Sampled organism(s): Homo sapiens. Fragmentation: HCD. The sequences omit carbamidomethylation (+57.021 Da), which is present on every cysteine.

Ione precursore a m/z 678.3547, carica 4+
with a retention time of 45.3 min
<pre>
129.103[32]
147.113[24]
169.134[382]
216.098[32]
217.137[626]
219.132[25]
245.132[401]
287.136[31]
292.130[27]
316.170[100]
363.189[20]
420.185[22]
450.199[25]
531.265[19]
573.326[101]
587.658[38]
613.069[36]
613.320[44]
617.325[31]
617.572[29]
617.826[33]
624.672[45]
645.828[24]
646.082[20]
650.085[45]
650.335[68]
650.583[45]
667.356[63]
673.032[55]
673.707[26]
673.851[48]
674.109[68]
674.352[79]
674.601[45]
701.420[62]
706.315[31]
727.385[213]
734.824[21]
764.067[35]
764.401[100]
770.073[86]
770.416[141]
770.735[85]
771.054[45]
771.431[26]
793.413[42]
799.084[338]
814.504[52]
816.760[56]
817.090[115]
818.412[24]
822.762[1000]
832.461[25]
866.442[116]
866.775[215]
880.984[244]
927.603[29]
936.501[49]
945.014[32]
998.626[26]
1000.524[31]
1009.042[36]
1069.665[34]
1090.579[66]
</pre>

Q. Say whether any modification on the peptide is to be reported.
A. No, there is none to report.

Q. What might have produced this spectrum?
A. LMASQYQQPHENDVAALLKPISEK
ID confidence: very strong, 99%

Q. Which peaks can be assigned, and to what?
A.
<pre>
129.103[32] y1-H2O
147.113[24] y1
169.134[382] none
216.098[32] internal SQ
217.137[626] a2
219.132[25] none
245.132[401] b2
287.136[31] internal ASQ
292.130[27] internal QY
316.170[100] b3
363.189[20] y3
420.185[22] none
450.199[25] internal ASQY
531.265[19] b5
573.326[101] y5
587.658[38] y16 3+
613.069[36] none
613.320[44] none
617.325[31] y22 4+
617.572[29] y22 4+ isotope
617.826[33] y22 4+ 2nd isotope
624.672[45] none
645.828[24] none
646.082[20] none
650.085[45] y23 4+
650.335[68] y23 4+ isotope
650.583[45] y23 4+ 2nd isotope
667.356[63] none
673.032[55] y18 3+
673.707[26] none
673.851[48] prec-H2O 4+
674.109[68] none
674.352[79] none
674.601[45] none
701.420[62] y6
706.315[31] none
727.385[213] y19 3+
734.824[21] none
764.067[35] none
764.401[100] none
770.073[86] y20 3+
770.416[141] none
770.735[85] none
771.054[45] none
771.431[26] none
793.413[42] none
799.084[338] y21 3+
814.504[52] y7
816.760[56] none
817.090[115] none
818.412[24] none
822.762[1000] y22 3+
832.461[25] y15 2+
866.442[116] y23 3+
866.775[215] y23 3+ isotope
880.984[244] y16 2+
927.603[29] none
936.501[49] y17-NH3 2+
945.014[32] y17 2+
998.626[26] y9
1000.524[31] y18-NH3 2+
1009.042[36] y18 2+
1069.665[34] y10
1090.579[66] y19 2+
</pre>